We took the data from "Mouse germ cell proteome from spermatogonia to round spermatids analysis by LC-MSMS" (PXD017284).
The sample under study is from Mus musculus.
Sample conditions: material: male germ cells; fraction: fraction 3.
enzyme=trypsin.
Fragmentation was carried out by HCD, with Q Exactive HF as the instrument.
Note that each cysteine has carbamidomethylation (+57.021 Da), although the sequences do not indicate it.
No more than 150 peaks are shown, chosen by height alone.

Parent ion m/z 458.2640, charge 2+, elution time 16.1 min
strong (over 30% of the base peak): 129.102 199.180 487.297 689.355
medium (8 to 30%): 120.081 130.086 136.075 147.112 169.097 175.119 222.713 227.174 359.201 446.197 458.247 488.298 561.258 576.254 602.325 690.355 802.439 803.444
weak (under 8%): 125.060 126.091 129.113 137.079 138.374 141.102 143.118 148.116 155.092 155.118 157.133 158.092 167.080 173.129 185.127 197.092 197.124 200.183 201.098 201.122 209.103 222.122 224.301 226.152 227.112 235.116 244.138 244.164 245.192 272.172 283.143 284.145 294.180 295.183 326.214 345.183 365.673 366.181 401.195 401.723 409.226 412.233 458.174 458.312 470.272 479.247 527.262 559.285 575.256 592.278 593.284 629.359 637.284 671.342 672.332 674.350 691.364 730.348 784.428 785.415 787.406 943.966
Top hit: LLSDSRPK (very high)
Elemental formula: C39H70N12O13 | Explained intensity: 66% | Bonds covered: 6 of 7 | From protein: Protein RRP5 homolog (Pdcd11, Q6NS46) | Residues: 612-619 | Order not shown by the fragments: S5-R6
Assignments: y1 = 147.112, y2 = 244.164, y4 = 487.297, y5 = 602.325, y6 = 689.355, y6²⁺ = 345.183, y7 = 802.439, y7²⁺ = 401.723, b2 = 227.174, y1-H2O = 129.102, y1-NH3 = 130.086, y2-H2O = 226.152, y4-NH3 = 470.272, y6-H2O = 671.342, y6-NH3 = 672.332, y7-H2O = 784.428, y7-NH3 = 785.415, a2 = 199.180, internal LS-CO = 173.129, internal LS = 201.122, internal SR = 244.138, internal SDSR = 446.197, R immonium = 129.113, y1 iso1 = 148.116, a2 iso1 = 200.183, y4 iso1 = 488.298, y6 iso1 = 690.355, y6 iso2 = 691.364, y7 iso1 = 803.444